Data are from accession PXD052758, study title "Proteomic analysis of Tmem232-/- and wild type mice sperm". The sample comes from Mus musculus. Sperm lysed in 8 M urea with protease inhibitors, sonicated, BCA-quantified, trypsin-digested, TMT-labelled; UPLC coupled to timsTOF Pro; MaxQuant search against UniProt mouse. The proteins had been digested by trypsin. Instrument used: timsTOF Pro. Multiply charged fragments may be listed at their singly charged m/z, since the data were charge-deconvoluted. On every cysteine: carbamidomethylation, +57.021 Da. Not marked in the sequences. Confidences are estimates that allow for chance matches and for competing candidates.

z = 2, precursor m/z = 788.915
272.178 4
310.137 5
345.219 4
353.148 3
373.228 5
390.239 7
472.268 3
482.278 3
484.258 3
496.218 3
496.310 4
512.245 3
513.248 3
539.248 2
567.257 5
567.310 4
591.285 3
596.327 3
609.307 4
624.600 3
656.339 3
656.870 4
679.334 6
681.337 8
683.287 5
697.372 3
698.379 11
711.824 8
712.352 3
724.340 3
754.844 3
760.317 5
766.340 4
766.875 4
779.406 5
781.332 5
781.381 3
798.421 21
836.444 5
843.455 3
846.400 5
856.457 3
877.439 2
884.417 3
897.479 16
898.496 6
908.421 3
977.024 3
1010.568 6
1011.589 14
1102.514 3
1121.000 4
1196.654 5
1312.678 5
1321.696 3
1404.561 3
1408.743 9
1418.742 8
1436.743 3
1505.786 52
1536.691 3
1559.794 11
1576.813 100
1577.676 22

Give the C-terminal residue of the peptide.
R, that is, arginine.

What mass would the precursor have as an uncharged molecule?
Neutral mass = 2 × (m/z − 1.00728) = 1575.815 Da.

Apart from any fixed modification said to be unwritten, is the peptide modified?
No, there is none to report.

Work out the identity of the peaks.
345.219: y3
482.278: y4
596.327: y5
697.372: y6
798.421: y7
897.479: y8
1010.568: y9
1196.654: y10
656.339: y11^2+
1408.743: y12
1505.786: y13
567.257: b5
779.406: b7
781.381: y7-NH3
1576.813: parent
310.137: internal PPD
496.218: internal PPDW

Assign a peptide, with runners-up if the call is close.
APPDWLVTTNHGLR 99%

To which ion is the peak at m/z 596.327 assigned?
m/z: 596.327 | Ion: y5 | Description: the last 5 residues (NHGLR), charge 1+